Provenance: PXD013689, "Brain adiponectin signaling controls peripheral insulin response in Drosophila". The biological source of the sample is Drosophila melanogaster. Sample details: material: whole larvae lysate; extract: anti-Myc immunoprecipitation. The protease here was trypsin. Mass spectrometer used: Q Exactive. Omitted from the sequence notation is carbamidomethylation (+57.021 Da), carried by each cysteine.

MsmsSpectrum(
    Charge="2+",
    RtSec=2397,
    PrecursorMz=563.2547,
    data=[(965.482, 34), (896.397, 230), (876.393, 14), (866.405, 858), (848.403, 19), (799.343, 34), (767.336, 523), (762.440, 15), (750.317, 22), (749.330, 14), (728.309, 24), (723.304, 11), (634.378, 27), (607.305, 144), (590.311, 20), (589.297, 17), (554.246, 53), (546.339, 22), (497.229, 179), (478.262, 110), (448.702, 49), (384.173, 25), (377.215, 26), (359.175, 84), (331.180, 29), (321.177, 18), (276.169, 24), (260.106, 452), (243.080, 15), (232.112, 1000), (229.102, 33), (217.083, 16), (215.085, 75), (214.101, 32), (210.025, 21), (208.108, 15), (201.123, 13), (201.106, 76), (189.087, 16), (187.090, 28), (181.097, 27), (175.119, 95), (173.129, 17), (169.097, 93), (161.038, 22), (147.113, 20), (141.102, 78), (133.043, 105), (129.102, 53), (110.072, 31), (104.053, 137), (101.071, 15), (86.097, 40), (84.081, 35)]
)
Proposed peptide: CVVCETTTR
ID confidence: near certain
Could also be: none close
Mods: only the fixed ones; Chemical formula: C43H76N14O17S2; Protein match: Viking, isoform A (vkg, Q9VMV5); Position in protein: 1618-1626
Peak identities: 175.119 is y1; 276.169 is y2; 377.215 is y3; 478.262 is y4; 607.305 is y5; 767.336 is y6; 384.173 is y6^2; 866.405 is y7; 965.482 is y8; 260.106 is b2; 359.175 is b3; 589.297 is y5-H2O; 749.330 is y6-H2O; 750.317 is y6-NH3; 133.043 is a1; 232.112 is a2; 331.180 is a3; 554.246 is p-H2O^2